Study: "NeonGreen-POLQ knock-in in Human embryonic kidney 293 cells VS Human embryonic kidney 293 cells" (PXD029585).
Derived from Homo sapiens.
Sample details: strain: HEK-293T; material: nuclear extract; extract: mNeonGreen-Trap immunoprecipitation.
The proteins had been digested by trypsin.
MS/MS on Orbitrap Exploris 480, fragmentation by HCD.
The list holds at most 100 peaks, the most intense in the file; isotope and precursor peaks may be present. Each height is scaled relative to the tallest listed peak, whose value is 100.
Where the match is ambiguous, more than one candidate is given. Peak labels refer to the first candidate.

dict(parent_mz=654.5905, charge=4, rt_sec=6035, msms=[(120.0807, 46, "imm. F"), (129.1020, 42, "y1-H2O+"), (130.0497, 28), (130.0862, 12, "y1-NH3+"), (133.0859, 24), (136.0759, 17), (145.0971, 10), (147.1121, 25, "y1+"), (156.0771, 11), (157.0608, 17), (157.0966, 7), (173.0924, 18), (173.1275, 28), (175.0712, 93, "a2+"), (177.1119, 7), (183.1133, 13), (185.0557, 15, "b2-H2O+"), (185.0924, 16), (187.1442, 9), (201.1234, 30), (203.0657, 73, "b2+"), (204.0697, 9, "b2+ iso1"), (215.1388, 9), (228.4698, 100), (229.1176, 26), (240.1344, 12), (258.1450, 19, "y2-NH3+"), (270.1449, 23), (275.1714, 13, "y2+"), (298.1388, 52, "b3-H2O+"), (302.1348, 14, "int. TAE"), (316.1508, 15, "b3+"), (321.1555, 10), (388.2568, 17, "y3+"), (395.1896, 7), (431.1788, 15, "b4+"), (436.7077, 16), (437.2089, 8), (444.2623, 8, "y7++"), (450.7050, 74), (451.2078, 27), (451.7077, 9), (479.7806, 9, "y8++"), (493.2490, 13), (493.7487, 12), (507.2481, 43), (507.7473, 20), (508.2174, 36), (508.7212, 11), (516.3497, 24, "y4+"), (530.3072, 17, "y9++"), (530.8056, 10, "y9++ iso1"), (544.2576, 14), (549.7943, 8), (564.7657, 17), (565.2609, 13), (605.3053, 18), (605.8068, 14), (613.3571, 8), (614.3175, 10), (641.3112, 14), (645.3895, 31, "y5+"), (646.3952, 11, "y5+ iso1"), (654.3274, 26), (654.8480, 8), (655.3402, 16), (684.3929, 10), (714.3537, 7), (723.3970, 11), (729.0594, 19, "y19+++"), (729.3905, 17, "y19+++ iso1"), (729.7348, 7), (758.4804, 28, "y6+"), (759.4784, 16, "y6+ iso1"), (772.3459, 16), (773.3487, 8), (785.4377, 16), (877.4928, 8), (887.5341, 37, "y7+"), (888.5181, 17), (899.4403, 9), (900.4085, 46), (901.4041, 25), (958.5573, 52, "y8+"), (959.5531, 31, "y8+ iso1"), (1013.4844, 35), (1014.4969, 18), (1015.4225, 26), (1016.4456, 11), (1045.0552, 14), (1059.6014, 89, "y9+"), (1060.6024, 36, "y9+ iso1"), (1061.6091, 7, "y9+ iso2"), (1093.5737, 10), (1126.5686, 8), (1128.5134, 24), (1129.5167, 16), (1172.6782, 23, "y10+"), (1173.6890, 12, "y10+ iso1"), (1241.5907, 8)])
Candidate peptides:
  DSLDPSFTHAMQLLTAEIEKIQK, 0.99
Modified residues: none; Monoisotopic mass: 2614.3313 Da; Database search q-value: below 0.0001; Protein: KH domain-containing, RNA-binding, signal transduction-associated protein 1 (KHDRBS1, Q07666)